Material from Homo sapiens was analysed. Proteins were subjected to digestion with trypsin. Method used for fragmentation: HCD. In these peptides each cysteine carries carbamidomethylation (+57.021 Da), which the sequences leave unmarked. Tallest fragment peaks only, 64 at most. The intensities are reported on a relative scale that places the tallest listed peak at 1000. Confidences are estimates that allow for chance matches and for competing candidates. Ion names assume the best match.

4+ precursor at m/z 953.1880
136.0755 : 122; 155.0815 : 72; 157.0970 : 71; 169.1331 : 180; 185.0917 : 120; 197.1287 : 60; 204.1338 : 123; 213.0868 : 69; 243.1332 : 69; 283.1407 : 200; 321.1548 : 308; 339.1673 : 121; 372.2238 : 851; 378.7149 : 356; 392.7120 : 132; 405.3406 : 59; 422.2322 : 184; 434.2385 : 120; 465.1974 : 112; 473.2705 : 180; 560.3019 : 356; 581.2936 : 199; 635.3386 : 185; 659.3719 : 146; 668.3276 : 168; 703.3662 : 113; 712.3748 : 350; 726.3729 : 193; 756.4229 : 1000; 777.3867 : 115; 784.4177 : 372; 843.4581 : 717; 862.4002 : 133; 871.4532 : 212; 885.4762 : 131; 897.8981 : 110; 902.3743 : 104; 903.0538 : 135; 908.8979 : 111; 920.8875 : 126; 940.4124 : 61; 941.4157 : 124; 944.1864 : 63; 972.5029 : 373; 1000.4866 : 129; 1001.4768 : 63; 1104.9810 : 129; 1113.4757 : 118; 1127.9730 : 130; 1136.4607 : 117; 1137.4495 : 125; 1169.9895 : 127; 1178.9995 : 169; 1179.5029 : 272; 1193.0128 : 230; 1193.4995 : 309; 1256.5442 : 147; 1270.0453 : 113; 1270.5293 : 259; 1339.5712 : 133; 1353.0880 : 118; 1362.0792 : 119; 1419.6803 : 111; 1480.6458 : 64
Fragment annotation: 204.1338 = y2 | 372.2238 = y4 | 473.2705 = y5 | 560.3019 = y6 | 659.3719 = y7 | 756.4229 = y8 | 378.7149 = y8 2+ | 843.4581 = y9 | 422.2322 = y9 2+ | 972.5029 = y10 | 635.3386 = y13 2+ | 712.3748 = y15 2+ | 703.3662 = y15-H2O 2+ | 155.0815 = int(PG) | 157.0970 = int(PS-CO) | 169.1331 = int(PV-CO) | 185.0917 = int(PS) | 197.1287 = int(PV) | 243.1332 = int(EI) | 283.1407 = int(PGQ) | 339.1673 = int(PGPS) | 581.2936 = int(PGPSLE)
Putative IDs:
* (+42.01)-THLCDVEIPGQGPMCESNSTMPGPSLESPVSTPAGK [90%]
Modified residues: acetylation on the N-terminus | Elemental formula: C158H253N43O58S4 | Precursor error: +4.6 ppm | Protein match: Deaminated glutathione amidase (NIT1, Q86X76) | Position in protein: 162-197 | Organism: Homo sapiens | Observed mass: 3808.723 Da | Residues the ladder does not order: T1-M21, P22-G23, P24-L26, P33-A34, G35-K36